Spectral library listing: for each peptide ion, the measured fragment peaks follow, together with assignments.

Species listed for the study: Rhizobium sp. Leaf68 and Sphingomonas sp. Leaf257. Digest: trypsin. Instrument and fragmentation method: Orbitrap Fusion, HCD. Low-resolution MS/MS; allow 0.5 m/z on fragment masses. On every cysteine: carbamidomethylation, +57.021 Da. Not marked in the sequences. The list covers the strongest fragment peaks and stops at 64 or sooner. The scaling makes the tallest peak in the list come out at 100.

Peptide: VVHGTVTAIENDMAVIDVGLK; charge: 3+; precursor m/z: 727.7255
- 129.0|27
- 157.2|29
- 175.1|30
- 185.1|30
- 230.0|21
- 317.2|32 "y3"
- 336.3|26 "b3"
- 341.1|35
- 359.2|47
- 399.9|24
- 416.3|60 "y4"
- 417.1|21 "y4 M+1"
- 430.9|17
- 455.5|17
- 472.2|18
- 478.5|22
- 482.3|18
- 485.3|18
- 494.2|21 "b5"
- 519.5|17
- 531.3|42 "y5"
- 553.2|20
- 563.2|19
- 568.8|20
- 575.4|18 "b6-H2O"
- 577.0|18
- 592.3|18
- 593.3|31 "b6"
- 603.6|24
- 607.5|17
- 619.0|36 "b12++"
- 627.6|27
- 644.4|88 "y6"
- 645.4|52
- 646.9|37
- 666.5|18
- 671.2|21
- 676.6|34
- 677.4|18
- 694.4|23 "b7"
- 710.5|27
- 721.1|22
- 722.2|21
- 742.1|26
- 743.5|100 "y7"
- 744.6|30
- 745.3|23
- 747.4|92 "b8-H2O"
- 754.2|21
- 760.7|18
- 761.8|24
- 765.4|85 "b8"
- 772.4|18
- 792.1|19
- 813.5|22
- 814.5|83 "y8"
- 815.5|36 "y8 M+1"
- 825.7|17
- 860.2|43
- 878.6|41 "b9"
- 881.7|20
- 907.4|27
- 945.5|42 "y9"
- 1000.9|18
How sure: almost certain, 99%

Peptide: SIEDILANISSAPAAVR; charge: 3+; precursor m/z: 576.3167
- 157.4|4
- 173.4|80 "y3++ or a2"
- 174.3|7
- 175.3|10 "y1"
- 186.3|8
- 200.4|7
- 201.3|29 "b2"
- 227.4|4
- 228.3|8
- 229.3|4
- 240.3|4
- 245.3|7
- 257.4|36 "y5++"
- 292.9|4
- 299.3|9
- 312.3|4 "b3-H2O"
- 330.3|5 "b3"
- 340.3|3
- 342.3|4
- 345.3|5 "y3"
- 358.3|11
- 412.4|4
- 416.4|10 "y4"
- 427.3|9 "b4-H2O or y9-H2O++"
- 429.3|5
- 445.3|13 "b4"
- 453.4|6
- 471.4|5
- 496.4|7 "y5-NH3"
- 497.4|4
- 512.5|4
- 513.4|100 "y5"
- 514.4|26 "y5 M+1"
- 524.4|4
- 530.4|6 "a5"
- 540.4|12 "b5-H2O"
- 541.3|4 "b5-H2O M+1"
- 542.4|5
- 558.4|12 "b5"
- 584.5|22 "y6"
- 585.5|6
- 611.4|5
- 639.4|4
- 653.5|8 "b6-H2O or y7-H2O"
- 654.5|3
- 656.4|4 "b13++"
- 671.5|64 "y7 or b6"
- 672.4|22
- 722.5|8
- 723.4|4
- 724.4|6
- 725.4|4
- 740.5|4 "y8-H2O"
- 742.5|8 "b7"
- 743.5|5 "b7 M+1"
- 758.5|86 "y8"
- 759.4|32 "y8 M+1"
- 760.4|4
- 769.5|4
- 839.5|9
- 856.5|10 "b8"
- 857.5|4 "b8 M+1"
- 871.6|7 "y9"
- 985.6|6 "y10"
How sure: almost certain, 99%

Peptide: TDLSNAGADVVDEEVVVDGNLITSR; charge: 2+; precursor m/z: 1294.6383
- 116.1|13
- 175.1|18 "y1"
- 217.2|14 "b2"
- 237.0|12
- 245.2|14 "y2-NH3"
- 262.1|30 "y2"
- 272.2|12
- 284.1|11
- 314.1|11
- 319.1|10
- 342.4|14
- 363.1|59 "y3"
- 364.1|14 "y3 M+1"
- 368.5|13
- 371.0|11
- 400.2|16
- 417.3|14 "b4"
- 436.1|17
- 449.2|12
- 453.2|13
- 471.1|20
- 476.2|46 "y4"
- 477.1|11 "y4 M+1"
- 485.8|12
- 496.0|15
- 513.1|10 "b5-H2O"
- 514.4|12
- 528.3|17
- 553.1|12
- 567.2|18
- 584.3|31 "b6-H2O"
- 585.3|34 "b6-NH3"
- 593.0|13
- 602.1|24 "b6"
- 608.1|11
- 629.3|16
- 650.8|11
- 657.3|13
- 664.5|10
- 686.3|12 "y6-NH3"
- 760.4|78 "y7"
- 761.5|36 "y7 M+1"
- 782.4|10
- 822.3|16
- 830.9|16
- 841.7|12
- 845.3|27 "b9"
- 859.8|10
- 875.6|100 "y8"
- 876.4|25 "y8 M+1"
- 877.6|19
- 907.2|10
- 944.5|19 "b10"
- 945.3|13 "b10 M+1"
- 952.2|18
- 956.5|11 "y9-H2O or y18-H2O++"
- 959.2|10
- 974.4|37 "y9"
- 975.6|24 "y9 M+1"
- 1016.7|13
- 1055.9|16
- 1073.5|39 "y10"
- 1074.5|40
- 1075.6|14
How sure: almost certain, 99%

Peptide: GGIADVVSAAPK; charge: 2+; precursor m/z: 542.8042
- 129.1|8 "y1-H2O"
- 143.2|7
- 147.0|9 "y1"
- 157.1|6
- 169.1|5
- 171.1|5
- 183.1|5
- 185.1|7
- 187.1|6
- 200.1|10 "a3"
- 226.2|14 "y2-H2O"
- 227.5|10
- 228.2|78 "b3"
- 229.1|5
- 230.1|4
- 244.2|89 "y2"
- 245.2|4
- 254.2|7
- 258.1|5
- 271.1|18 "a4"
- 283.1|8
- 286.1|7
- 299.2|21 "b4"
- 300.2|9
- 301.1|8
- 315.2|32 "y3"
- 327.1|5
- 329.2|10
- 343.2|6
- 353.2|5
- 354.2|5
- 355.1|5
- 357.2|5
- 368.2|10 "y4-H2O"
- 386.3|19 "y4"
- 396.2|11 "b5-H2O"
- 398.3|5
- 399.2|4
- 400.2|7
- 414.2|11 "b5"
- 426.2|12
- 428.3|6
- 444.2|6
- 454.2|9
- 468.3|8
- 472.2|7
- 473.3|53 "y5"
- 474.3|5 "y5 M+1"
- 485.4|11
- 495.3|6 "b6-H2O"
- 497.2|6
- 513.3|10 "b6"
- 515.3|9
- 525.3|8
- 533.9|8 "prec-H2O++"
- 572.4|90 "y6"
- 573.3|11 "y6 M+1"
- 614.3|7
- 671.4|50 "y7"
- 672.4|7 "y7 M+1"
- 786.5|98 "y8"
- 787.5|20 "y8 M+1"
- 857.5|100 "y9"
- 858.5|17 "y9 M+1"
How sure: almost certain, 99%